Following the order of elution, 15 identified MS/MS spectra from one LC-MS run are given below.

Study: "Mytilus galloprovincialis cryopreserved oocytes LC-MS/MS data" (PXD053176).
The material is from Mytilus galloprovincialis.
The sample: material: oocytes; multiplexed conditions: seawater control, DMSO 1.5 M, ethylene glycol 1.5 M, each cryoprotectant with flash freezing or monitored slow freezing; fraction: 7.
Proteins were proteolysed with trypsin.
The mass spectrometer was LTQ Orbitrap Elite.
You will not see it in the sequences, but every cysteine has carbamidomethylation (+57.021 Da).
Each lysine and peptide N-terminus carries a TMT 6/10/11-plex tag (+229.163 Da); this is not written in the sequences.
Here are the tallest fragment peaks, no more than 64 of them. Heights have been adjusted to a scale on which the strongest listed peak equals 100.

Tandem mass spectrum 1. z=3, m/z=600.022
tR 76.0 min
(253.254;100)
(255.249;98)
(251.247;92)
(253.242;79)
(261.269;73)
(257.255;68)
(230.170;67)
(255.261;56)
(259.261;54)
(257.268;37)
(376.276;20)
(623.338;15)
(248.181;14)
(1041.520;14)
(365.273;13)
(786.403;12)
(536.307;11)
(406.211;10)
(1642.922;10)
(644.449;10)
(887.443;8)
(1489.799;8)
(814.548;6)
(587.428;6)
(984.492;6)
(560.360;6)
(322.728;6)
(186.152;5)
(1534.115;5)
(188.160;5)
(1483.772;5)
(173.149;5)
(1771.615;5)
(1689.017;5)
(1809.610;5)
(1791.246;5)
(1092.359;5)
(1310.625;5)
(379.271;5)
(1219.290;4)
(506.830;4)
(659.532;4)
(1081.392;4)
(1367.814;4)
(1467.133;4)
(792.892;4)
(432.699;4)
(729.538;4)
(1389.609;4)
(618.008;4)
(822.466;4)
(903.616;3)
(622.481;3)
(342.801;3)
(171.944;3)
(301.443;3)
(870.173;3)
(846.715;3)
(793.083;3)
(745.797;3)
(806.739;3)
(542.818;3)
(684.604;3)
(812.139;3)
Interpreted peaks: {"376.28": "y1 +K", "536.31": "y2 +C", "623.34": "y3 +S", "786.40": "y4 +Y", "887.44": "y5 +T", "984.49": "y6 +P", "1041.52": "y7 +G", "587.43": "b1 +K", "644.45": "b2 +G", "322.73": "b2++", "379.27": "b3++ +I", "814.55": "b4 +G", "506.83": "b6++ +PT", "729.54": "a3", "230.17": "tag ion"}
Best match: KGIGPTYSCK (highly likely, 90%)
Matched intensity: 18%; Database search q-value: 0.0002; Order not fixed by the main ion series: none

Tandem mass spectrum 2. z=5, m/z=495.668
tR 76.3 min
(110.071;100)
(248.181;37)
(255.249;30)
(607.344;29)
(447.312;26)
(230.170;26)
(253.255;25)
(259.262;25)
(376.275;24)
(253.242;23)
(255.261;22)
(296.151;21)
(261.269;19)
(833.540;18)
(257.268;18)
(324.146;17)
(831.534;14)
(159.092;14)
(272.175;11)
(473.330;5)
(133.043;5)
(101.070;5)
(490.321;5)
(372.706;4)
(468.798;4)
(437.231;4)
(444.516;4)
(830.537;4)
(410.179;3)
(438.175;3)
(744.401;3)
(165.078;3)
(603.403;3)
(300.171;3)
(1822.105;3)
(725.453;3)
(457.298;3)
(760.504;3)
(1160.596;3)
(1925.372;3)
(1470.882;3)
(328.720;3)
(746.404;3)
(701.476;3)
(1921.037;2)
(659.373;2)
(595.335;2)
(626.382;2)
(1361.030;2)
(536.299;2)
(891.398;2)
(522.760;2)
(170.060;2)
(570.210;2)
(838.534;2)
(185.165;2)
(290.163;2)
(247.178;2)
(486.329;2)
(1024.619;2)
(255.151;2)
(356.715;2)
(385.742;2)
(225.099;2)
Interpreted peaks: {"376.28": "y1 +K", "447.31": "y2 +A", "607.34": "y3 +C", "744.40": "y4 +H", "372.71": "y4++", "522.76": "y8++", "595.34": "b8++", "659.37": "b9++ +Q", "101.07": "Q immonium", "110.07": "H immonium", "133.04": "C(cam) immonium", "159.09": "W immonium", "230.17": "tag ion"}
Best match: HWIVISSHQLGGADHCAK (highly likely, 90%)
Matched intensity: 39%; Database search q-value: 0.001; Order not fixed by the main ion series: H1-H8, G11-D14

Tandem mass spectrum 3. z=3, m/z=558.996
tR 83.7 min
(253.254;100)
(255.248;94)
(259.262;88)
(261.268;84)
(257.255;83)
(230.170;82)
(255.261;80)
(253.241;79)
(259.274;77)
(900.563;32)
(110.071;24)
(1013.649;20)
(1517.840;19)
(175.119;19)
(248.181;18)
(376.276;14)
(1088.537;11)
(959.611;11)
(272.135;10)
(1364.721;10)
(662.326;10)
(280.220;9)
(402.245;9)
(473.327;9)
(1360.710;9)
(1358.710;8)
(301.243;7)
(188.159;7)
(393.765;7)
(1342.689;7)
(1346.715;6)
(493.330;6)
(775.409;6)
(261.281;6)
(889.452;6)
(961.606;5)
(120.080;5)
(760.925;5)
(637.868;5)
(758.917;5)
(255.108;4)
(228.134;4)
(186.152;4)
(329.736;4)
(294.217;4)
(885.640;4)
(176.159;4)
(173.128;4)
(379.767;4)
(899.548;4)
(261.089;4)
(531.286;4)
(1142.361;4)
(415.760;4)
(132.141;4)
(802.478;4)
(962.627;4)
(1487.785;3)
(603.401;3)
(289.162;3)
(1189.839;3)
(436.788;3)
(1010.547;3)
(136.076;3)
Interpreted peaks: {"175.12": "y1 +R", "289.16": "y2 +N", "402.25": "y3 +L", "531.29": "y4 +E", "662.33": "y5 +M", "775.41": "y6 +L", "889.45": "y7 +N", "1088.54": "y9 +AQ", "294.22": "b1++ +K", "329.74": "b2++ +A", "393.77": "b3++ +Q", "900.56": "b4 +N", "1013.65": "b5 +L", "272.14": "y2-NH3", "230.17": "tag ion"}
Best match: KAQNLMELNR (highly likely, 90%)
Matched intensity: 19%; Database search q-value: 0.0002; Order not fixed by the main ion series: none

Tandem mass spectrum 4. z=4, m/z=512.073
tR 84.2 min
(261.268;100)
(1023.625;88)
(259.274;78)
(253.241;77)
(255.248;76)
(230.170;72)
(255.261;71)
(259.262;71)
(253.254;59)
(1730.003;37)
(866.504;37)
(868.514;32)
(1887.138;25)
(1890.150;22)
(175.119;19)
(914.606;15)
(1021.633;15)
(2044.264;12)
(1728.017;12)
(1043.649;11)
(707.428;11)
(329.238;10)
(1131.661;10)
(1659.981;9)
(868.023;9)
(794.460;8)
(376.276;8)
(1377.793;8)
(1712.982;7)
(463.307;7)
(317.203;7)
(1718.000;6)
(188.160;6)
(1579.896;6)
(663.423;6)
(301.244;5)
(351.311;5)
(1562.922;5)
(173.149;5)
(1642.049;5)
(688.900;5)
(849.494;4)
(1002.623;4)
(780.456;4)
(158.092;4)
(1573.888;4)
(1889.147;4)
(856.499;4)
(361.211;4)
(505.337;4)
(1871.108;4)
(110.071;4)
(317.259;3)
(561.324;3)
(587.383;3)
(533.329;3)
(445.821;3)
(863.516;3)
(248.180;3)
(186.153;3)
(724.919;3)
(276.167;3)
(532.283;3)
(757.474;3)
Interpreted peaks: {"175.12": "y1 +R", "276.17": "y2 +T", "532.28": "y4 +QQ", "1002.62": "y6 +LK", "1131.66": "y7 +E", "329.24": "b1 +V", "914.61": "b4 +LKD", "1043.65": "b5 +E", "505.34": "b7+++ +LK", "1642.05": "b8 +Q", "158.09": "y1-NH3", "301.24": "a1", "230.17": "tag ion"}
Best match: VLKDELKQQTR (highly likely, 90%)
Matched intensity: 14%; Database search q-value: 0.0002; Order not fixed by the main ion series: L2-D4, L6-K7

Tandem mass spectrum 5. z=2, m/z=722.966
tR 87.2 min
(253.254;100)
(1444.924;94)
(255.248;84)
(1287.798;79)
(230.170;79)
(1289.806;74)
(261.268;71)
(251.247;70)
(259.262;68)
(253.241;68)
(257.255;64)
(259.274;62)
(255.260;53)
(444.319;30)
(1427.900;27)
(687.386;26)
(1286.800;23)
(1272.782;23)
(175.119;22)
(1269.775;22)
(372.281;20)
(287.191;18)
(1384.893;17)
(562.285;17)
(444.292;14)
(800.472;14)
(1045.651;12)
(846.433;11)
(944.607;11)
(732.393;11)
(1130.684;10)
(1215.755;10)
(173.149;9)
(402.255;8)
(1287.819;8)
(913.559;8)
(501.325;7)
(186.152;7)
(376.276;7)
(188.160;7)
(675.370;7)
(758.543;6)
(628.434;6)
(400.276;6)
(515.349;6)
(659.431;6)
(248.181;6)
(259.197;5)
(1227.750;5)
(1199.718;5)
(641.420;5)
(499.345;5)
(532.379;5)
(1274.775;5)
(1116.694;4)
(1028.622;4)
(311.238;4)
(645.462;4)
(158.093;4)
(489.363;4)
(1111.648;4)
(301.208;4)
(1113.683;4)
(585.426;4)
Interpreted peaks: {"175.12": "y1 +R", "532.38": "y2 +K", "645.46": "y3 +I", "758.54": "y4 +I", "444.29": "y5++ +E", "944.61": "y6 +G", "1045.65": "y7 +T", "287.19": "b1 +G", "400.28": "b2 +L", "501.33": "b3 +T", "687.39": "b5 +GE", "800.47": "b6 +I", "913.56": "b7 +I", "158.09": "y1-NH3", "515.35": "y2-NH3", "628.43": "y3-NH3", "1028.62": "y7-NH3", "259.20": "a1", "372.28": "a2", "1444.92": "precursor", "230.17": "tag ion"}
Best match: GLTGEIIKR (highly likely, 90%)
Matched intensity: 25%; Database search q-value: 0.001; Order not fixed by the main ion series: none

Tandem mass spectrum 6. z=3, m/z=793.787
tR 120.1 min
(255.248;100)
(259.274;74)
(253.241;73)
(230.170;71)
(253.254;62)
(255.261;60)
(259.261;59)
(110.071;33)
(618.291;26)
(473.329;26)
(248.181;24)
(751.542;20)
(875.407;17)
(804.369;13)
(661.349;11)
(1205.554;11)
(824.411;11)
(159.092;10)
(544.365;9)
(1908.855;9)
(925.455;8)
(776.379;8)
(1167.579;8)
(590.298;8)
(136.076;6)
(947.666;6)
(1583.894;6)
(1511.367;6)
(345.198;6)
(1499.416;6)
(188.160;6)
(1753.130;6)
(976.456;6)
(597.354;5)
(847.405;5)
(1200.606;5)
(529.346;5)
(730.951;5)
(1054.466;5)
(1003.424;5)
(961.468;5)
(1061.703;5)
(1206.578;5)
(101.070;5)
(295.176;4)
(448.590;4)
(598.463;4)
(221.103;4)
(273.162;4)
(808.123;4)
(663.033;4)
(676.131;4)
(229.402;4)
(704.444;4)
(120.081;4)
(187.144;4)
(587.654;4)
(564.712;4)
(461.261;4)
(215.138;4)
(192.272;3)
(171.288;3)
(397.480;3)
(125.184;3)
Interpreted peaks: {"947.67": "y4", "1061.70": "y5 +N", "345.20": "b1 +D", "618.29": "b4 +GSE", "804.37": "b5 +W", "875.41": "b6 +A", "976.46": "b7 +T", "1205.55": "b9 +TQ", "461.26": "a3", "590.30": "a4", "776.38": "a5", "101.07": "Q immonium", "159.09": "W immonium", "230.17": "tag ion"}
Best match: DGSEWATTQLNTLKK (highly likely, 90%)
Matched intensity: 21%; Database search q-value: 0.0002; Order not fixed by the main ion series: G2-E4, T8-Q9, T12-K15

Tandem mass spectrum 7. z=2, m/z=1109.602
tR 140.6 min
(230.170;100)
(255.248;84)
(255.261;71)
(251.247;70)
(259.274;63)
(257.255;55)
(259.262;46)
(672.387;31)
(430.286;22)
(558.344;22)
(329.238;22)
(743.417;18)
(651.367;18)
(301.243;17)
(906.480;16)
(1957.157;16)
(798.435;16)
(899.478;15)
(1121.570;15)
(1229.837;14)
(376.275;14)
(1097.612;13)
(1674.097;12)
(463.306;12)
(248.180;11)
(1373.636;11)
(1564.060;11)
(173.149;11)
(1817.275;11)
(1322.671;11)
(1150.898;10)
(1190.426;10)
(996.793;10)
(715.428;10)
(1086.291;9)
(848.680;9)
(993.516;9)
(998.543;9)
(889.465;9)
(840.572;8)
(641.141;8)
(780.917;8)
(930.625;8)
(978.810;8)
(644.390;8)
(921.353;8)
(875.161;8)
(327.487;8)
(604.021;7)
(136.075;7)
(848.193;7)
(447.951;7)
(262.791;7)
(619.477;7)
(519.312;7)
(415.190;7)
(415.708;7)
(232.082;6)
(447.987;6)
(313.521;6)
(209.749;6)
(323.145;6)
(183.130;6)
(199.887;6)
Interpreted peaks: {"376.28": "y1 +K", "463.31": "y2 +S", "651.37": "y4 +GM", "798.44": "y5 +F", "899.48": "y6 +T", "998.54": "y7 +V", "1097.61": "y8 +V", "329.24": "b1 +V", "430.29": "b2 +T", "558.34": "b3 +Q", "672.39": "b4 +N", "743.42": "b5 +A", "906.48": "b6 +Y", "993.52": "b7 +S", "1121.57": "b8 +Q", "889.47": "b6-NH3", "301.24": "a1", "644.39": "a4", "715.43": "a5", "415.19": "TQNA internal", "136.08": "Y immonium", "230.17": "tag ion"}
Best match: VTQNAYSQVVTFGMSK (almost certain, 99%)
Matched intensity: 37%; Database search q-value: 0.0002; Order not fixed by the main ion series: G13-M14

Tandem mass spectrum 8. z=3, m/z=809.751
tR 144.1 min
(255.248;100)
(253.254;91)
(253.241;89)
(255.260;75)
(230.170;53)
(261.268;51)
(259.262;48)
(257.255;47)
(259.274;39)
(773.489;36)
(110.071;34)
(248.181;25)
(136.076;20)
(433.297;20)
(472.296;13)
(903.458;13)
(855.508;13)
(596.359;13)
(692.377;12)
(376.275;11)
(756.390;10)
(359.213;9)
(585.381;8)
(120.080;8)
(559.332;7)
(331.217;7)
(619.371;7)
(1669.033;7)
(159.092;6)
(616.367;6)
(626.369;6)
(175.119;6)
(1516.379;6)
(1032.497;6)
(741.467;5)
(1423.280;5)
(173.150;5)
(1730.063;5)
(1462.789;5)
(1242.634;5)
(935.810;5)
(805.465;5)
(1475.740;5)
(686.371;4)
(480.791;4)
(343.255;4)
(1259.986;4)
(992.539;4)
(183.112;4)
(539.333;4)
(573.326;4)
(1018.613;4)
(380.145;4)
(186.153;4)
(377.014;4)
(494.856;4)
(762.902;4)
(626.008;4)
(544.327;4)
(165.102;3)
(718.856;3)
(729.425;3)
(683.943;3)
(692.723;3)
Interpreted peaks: {"376.28": "y1 +K", "433.30": "y2 +G", "596.36": "y3 +Y", "756.39": "y4 +C", "903.46": "y5 +F", "1032.50": "y6 +E", "773.49": "b3 +AKD", "573.33": "b5++ +WW", "762.90": "b8++ +SYE", "120.08": "F immonium", "136.08": "Y immonium", "159.09": "W immonium", "230.17": "tag ion"}
Best match: AKDWWSYEFCYGK (highly likely, 90%)
Matched intensity: 20%; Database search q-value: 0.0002; Order not fixed by the main ion series: A1-D3, S6-Y7

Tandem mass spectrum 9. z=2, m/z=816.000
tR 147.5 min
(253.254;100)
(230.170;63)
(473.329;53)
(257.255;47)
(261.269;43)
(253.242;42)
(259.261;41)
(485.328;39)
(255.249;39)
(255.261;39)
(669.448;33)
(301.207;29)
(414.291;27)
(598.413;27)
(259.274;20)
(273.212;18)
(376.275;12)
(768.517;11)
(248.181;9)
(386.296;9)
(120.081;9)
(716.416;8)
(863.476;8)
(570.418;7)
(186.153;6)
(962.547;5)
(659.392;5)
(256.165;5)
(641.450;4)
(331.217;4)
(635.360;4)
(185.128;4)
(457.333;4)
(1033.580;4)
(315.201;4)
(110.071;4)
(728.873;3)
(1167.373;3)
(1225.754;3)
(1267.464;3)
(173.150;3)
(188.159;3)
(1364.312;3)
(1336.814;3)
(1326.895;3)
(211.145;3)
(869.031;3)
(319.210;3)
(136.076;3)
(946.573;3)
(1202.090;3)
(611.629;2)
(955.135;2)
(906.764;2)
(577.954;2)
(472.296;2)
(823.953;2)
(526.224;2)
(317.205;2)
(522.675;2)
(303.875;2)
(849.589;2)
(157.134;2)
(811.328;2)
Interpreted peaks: {"376.28": "y1 +K", "473.33": "y2 +P", "659.39": "y4 +GE", "716.42": "y5 +G", "863.48": "y6 +F", "962.55": "y7 +V", "1033.58": "y8 +A", "301.21": "b1 +A", "414.29": "b2 +I", "485.33": "b3 +A", "598.41": "b4 +L", "669.45": "b5 +A", "768.52": "b6 +V", "273.21": "a1", "386.30": "a2", "457.33": "a3", "570.42": "a4", "641.45": "a5", "256.17": "ALA internal", "120.08": "F immonium", "230.17": "tag ion"}
Best match: AIALAVFGGEPK (almost certain, 99%)
Matched intensity: 44%; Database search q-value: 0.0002; Order not fixed by the main ion series: G9-E10

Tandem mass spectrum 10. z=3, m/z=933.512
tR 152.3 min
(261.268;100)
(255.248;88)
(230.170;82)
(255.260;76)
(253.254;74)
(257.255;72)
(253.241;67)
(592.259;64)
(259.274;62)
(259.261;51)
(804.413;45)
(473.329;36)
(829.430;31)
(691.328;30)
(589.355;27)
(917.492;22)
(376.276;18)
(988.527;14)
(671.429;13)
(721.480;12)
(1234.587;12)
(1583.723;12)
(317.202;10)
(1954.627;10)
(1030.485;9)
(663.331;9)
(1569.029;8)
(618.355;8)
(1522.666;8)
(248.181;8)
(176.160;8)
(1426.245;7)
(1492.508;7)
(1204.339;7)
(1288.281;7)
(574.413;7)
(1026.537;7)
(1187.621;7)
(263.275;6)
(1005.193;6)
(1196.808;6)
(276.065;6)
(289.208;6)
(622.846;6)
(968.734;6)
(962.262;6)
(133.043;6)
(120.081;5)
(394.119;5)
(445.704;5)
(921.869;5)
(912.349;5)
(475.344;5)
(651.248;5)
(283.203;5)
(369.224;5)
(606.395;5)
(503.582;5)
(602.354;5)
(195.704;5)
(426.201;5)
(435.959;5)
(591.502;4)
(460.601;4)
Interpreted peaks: {"376.28": "y1 +K", "475.34": "y2 +V", "574.41": "y3 +V", "721.48": "y4 +F", "317.20": "b1 +S", "592.26": "b3 +CD", "691.33": "b4 +V", "804.41": "b5 +I", "917.49": "b6 +L", "988.53": "b7 +A", "289.21": "a1", "663.33": "a4", "120.08": "F immonium", "133.04": "C(cam) immonium", "230.17": "tag ion"}
Best match: SCDVILAMDCSPAAKFVVK (almost certain, 99%)
Matched intensity: 26%; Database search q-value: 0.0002; Order not fixed by the main ion series: C2-D3, M8-K15

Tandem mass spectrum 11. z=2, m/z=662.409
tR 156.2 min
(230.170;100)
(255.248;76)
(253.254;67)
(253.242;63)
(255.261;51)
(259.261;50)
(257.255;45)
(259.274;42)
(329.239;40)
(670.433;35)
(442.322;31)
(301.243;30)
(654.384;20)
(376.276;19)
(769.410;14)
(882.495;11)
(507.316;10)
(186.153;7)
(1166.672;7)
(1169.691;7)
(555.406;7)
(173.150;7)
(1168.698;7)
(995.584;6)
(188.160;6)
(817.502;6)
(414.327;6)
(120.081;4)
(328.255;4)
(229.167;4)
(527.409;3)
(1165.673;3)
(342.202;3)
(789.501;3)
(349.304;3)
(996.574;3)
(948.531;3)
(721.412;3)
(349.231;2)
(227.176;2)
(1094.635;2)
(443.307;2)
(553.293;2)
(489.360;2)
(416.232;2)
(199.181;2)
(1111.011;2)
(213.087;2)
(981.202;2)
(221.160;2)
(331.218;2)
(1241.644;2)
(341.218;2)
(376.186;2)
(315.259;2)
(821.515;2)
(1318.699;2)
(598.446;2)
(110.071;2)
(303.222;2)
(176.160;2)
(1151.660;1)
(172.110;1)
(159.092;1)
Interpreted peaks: {"376.28": "y1 +K", "507.32": "y2 +M", "654.38": "y3 +F", "769.41": "y4 +D", "882.50": "y5 +I", "995.58": "y6 +L", "329.24": "b1 +V", "442.32": "b2 +L", "555.41": "b3 +I", "670.43": "b4 +D", "817.50": "b5 +F", "301.24": "a1", "414.33": "a2", "527.41": "a3", "342.20": "LID internal", "376.19": "IDF internal", "120.08": "F immonium", "230.17": "tag ion"}
Best match: VLIDFMK (almost certain, 99%)
Matched intensity: 41%; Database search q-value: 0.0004; Order not fixed by the main ion series: none

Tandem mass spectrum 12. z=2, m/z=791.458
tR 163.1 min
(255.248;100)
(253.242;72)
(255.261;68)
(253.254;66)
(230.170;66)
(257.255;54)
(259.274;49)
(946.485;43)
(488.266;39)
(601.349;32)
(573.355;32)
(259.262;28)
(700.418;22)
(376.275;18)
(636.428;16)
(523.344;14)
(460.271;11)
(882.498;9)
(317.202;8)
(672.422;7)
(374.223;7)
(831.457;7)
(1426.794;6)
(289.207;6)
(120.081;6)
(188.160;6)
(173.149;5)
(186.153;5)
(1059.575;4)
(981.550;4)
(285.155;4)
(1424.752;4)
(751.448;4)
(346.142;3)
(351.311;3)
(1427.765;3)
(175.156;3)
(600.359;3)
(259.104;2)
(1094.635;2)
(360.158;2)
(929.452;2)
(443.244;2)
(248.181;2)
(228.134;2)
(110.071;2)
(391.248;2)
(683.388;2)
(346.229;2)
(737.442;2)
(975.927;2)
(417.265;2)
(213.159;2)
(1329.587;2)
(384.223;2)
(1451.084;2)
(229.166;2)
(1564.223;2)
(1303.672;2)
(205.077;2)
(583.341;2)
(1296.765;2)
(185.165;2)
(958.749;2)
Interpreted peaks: {"376.28": "y1 +K", "523.34": "y2 +F", "636.43": "y3 +L", "751.45": "y4 +D", "882.50": "y5 +M", "317.20": "b1 +S", "374.22": "b2 +G", "488.27": "b3 +N", "601.35": "b4 +L", "700.42": "b5 +V", "831.46": "b6 +M", "946.49": "b7 +D", "1059.58": "b8 +L", "583.34": "b4-H2O", "683.39": "b5-NH3", "929.45": "b7-NH3", "289.21": "a1", "346.23": "a2", "460.27": "a3", "573.36": "a4", "672.42": "a5", "285.16": "GNL internal", "346.14": "VMD internal", "360.16": "MDL internal", "384.22": "GNLV internal", "120.08": "F immonium", "230.17": "tag ion"}
Best match: SGNLVMDLFK (almost certain, 99%)
Matched intensity: 42%; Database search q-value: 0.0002; Order not fixed by the main ion series: none

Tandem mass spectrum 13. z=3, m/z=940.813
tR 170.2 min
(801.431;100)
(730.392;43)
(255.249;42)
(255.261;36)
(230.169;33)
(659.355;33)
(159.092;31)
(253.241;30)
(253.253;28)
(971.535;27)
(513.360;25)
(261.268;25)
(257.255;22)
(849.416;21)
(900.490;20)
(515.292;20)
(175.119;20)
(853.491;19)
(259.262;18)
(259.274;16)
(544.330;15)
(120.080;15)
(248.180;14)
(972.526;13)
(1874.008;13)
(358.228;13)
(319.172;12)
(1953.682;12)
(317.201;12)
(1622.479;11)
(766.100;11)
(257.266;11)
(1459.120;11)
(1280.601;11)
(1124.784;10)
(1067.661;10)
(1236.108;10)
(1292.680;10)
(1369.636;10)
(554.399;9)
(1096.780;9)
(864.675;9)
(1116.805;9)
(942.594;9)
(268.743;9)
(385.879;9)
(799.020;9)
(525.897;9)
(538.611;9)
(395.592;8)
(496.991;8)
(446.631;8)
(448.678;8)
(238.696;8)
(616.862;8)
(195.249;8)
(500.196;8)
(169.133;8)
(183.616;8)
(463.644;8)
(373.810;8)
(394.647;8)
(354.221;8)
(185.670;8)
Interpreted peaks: {"175.12": "y1 +R", "319.17": "y3 +SG", "515.29": "y5 +PV", "849.42": "y8 +GYN", "358.23": "b1 +Q", "544.33": "b3 +VS", "659.36": "b4 +D", "730.39": "b5 +A", "801.43": "b6 +A", "900.49": "b7 +V", "971.54": "b8 +A", "159.09": "W immonium", "230.17": "tag ion"}
Best match: QVSDAAVAVQGSGWSWLGYNPVSGR (highly likely, 90%)
Matched intensity: 37%; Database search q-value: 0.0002; Order not fixed by the main ion series: V2-S3, V9-L17, G18-N20, P21-V22, S23-G24

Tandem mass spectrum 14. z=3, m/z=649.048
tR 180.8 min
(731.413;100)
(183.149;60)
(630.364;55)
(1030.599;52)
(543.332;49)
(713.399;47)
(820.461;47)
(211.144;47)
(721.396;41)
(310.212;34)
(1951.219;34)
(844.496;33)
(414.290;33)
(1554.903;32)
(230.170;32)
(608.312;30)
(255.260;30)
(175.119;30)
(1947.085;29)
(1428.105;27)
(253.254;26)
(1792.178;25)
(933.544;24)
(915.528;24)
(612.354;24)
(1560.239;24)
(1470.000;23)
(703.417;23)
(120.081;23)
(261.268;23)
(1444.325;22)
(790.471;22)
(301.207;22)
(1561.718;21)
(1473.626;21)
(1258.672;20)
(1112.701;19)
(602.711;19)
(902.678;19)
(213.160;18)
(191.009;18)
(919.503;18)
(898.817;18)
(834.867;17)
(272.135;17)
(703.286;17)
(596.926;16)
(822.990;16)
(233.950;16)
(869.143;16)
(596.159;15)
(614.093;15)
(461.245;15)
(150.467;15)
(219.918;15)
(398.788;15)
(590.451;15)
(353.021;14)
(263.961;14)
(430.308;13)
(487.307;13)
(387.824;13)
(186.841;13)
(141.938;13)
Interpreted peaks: {"175.12": "y1 +R", "461.25": "y4 +ATN", "608.31": "y5 +F", "721.40": "y6 +I", "820.46": "y7 +V", "933.54": "y8 +I", "1030.60": "y9 +P", "301.21": "b1 +A", "414.29": "b2 +L", "543.33": "b3 +E", "630.36": "b4 +S", "731.41": "b5 +T", "844.50": "b6 +I", "915.53": "b7 +A", "272.14": "y2-NH3", "612.35": "b4-H2O", "713.40": "b5-H2O", "703.42": "a5", "183.15": "PI-CO internal", "211.14": "PI internal", "213.16": "IV internal", "310.21": "PIV internal", "120.08": "F immonium", "230.17": "tag ion"}
Best match: ALESTIAPIVIFATNR (almost certain, 99%)
Matched intensity: 53%; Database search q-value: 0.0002; Order not fixed by the main ion series: A13-N15

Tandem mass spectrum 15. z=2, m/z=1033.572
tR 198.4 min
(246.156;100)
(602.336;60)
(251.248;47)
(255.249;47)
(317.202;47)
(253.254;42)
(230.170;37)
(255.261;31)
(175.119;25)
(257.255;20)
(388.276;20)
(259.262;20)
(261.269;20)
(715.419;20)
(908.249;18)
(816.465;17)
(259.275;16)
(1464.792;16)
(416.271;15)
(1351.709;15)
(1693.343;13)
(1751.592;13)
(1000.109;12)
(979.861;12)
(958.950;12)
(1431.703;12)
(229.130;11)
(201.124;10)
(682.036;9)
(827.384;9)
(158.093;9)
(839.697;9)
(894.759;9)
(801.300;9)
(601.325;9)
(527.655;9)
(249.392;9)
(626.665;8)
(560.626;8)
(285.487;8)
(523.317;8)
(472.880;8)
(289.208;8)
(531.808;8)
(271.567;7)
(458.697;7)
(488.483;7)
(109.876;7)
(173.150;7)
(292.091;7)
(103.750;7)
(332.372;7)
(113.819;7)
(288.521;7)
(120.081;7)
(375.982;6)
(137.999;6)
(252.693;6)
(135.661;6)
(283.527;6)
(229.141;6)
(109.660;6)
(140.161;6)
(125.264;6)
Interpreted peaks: {"175.12": "y1 +R", "246.16": "y2 +A", "1464.79": "y13", "317.20": "b1 +S", "416.27": "b2 +V", "602.34": "b4 +AD", "715.42": "b5 +I", "816.47": "b6 +T", "158.09": "y1-NH3", "229.13": "y2-NH3", "289.21": "a1", "388.28": "a2", "120.08": "F immonium", "230.17": "tag ion"}
Best match: SVADITQSLFTLTVDAR (highly likely, 90%)
Matched intensity: 39%; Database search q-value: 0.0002; Order not fixed by the main ion series: A3-D4, Q7-D15